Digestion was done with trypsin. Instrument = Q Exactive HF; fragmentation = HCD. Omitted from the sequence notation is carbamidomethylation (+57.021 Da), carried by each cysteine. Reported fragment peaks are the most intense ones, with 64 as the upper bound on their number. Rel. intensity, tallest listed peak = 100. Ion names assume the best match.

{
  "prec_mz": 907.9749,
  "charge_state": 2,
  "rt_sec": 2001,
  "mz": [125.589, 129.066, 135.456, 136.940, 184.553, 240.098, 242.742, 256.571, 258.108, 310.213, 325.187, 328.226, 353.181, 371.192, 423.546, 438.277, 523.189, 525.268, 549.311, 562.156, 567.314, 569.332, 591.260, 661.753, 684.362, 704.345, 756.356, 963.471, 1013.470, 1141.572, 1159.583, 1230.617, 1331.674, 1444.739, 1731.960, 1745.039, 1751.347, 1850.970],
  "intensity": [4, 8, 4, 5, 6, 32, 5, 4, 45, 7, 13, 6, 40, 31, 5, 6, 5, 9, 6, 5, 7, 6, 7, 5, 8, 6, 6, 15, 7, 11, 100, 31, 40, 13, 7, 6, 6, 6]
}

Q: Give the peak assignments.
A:
y5	591.260
y6	704.345
y9	963.471
y11	1159.583
y12	1230.617
y13	1331.674
y14	1444.739
b2	258.108
b3	371.192
y11-18	1141.572
b2-18	240.098
b3-18	353.181
b5-18	567.314
internal LIT-18	310.213
internal APVG	325.187
internal LIT	328.226
internal PVGTTL	569.332

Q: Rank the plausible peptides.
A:
- EQLITAPVGTTLDEAEK	secure, 99%

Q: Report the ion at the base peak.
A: The peak at m/z 1159.583 is y11: the last 11 residues (PVGTTLDEAEK), charge 1+.

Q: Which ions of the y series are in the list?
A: y5, y6, y9, y11, y12, y13 and y14.